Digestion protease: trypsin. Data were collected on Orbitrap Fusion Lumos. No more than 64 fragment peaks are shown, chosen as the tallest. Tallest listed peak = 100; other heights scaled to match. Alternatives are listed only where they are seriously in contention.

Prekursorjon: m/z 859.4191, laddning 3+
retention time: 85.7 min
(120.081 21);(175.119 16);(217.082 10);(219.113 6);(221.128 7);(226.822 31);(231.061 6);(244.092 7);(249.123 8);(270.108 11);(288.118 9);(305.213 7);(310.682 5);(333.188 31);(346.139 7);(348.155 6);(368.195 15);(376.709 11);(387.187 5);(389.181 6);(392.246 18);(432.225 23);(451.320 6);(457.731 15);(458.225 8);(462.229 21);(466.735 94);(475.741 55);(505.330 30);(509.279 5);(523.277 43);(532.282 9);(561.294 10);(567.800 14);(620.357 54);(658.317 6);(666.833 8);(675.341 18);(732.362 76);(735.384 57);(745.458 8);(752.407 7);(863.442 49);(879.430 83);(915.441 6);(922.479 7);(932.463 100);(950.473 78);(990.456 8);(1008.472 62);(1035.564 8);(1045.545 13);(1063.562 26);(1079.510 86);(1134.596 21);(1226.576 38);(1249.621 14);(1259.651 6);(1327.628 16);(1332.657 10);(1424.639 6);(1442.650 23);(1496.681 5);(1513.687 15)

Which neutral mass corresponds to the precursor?
2575.235 Da; that is (m/z − 1.00728) times 3.

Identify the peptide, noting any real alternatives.
(+304.21)-SLDDQSLADTFAEFGNVESAR
Confidence: 0.99

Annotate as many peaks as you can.
  175.119 y1
  333.188 y3
  462.229 y4
  561.294 y5
  675.341 y6
  732.362 y7
  879.430 y8
  1008.472 y9
  1079.510 y10
  1226.576 y11
  1327.628 y12
  1442.650 y13
  1513.687 y14
  392.246 b1
  505.330 b2
  620.357 b3
  735.384 b4
  863.442 b5
  950.473 b6
  1063.562 b7
  1134.596 b8
  1249.621 b9
  658.317 y6-NH3
  990.456 y9-H2O
  1424.639 y13-H2O
  932.463 b6-H2O
  1045.545 b7-H2O
  1332.657 b10-H2O
  922.479 a6
  1035.564 a7
  217.082 int(DT)
  219.113 int(FA)
  221.128 int(TF-CO)
  231.061 int(DD)
  244.092 int(DQ)
  249.123 int(TF)
  270.108 int(ADT-H2O)
  288.118 int(ADT)
  348.155 int(FAE)
  387.187 int(SLAD)
  120.081 imm(F)
  305.213 whole tag